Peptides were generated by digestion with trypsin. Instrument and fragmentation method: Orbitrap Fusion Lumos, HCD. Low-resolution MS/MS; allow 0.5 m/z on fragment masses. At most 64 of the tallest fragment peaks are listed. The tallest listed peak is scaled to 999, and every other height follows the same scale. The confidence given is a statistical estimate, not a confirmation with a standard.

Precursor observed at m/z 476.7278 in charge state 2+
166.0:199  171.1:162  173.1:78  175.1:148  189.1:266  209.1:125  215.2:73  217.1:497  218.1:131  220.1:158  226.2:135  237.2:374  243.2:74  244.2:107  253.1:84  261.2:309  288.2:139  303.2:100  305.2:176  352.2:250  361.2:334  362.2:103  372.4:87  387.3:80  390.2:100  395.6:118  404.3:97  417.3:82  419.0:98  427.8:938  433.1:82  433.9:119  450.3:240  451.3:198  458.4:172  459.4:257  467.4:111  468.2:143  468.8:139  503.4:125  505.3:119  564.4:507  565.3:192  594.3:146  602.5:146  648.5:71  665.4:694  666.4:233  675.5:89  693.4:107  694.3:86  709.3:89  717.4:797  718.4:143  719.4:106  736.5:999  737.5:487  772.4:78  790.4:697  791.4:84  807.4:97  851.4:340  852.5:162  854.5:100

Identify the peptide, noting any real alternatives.
TDATNFQR
Probability: 0.99

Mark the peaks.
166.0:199 [?]  171.1:162 [?]  173.1:78 [?]  175.1:148 [y1]  189.1:266 [a2]  209.1:125 [?]  215.2:73 [?]  217.1:497 [b2]  218.1:131 [?]  220.1:158 [?]  226.2:135 [?]  237.2:374 [?]  243.2:74 [?]  244.2:107 [?]  253.1:84 [?]  261.2:309 [?]  288.2:139 [b3]  303.2:100 [y2]  305.2:176 [?]  352.2:250 [?]  361.2:334 [?]  362.2:103 [?]  372.4:87 [?]  387.3:80 [?]  390.2:100 [?]  395.6:118 [?]  404.3:97 [?]  417.3:82 [?]  419.0:98 [?]  427.8:938 [?]  433.1:82 [?]  433.9:119 [?]  450.3:240 [y3]  451.3:198 [?]  458.4:172 [?]  459.4:257 [?]  467.4:111 [?]  468.2:143 [?]  468.8:139 [?]  503.4:125 [b5]  505.3:119 [?]  564.4:507 [y4]  565.3:192 [y4 13C]  594.3:146 [?]  602.5:146 [?]  648.5:71 [y5-17]  665.4:694 [y5]  666.4:233 [y5 13C]  675.5:89 [?]  693.4:107 [?]  694.3:86 [?]  709.3:89 [?]  717.4:797 [?]  718.4:143 [?]  719.4:106 [?]  736.5:999 [y6]  737.5:487 [y6 13C]  772.4:78 [?]  790.4:697 [?]  791.4:84 [?]  807.4:97 [?]  851.4:340 [y7]  852.5:162 [y7 13C]  854.5:100 [?]

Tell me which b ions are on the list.
b2, b3 and b5.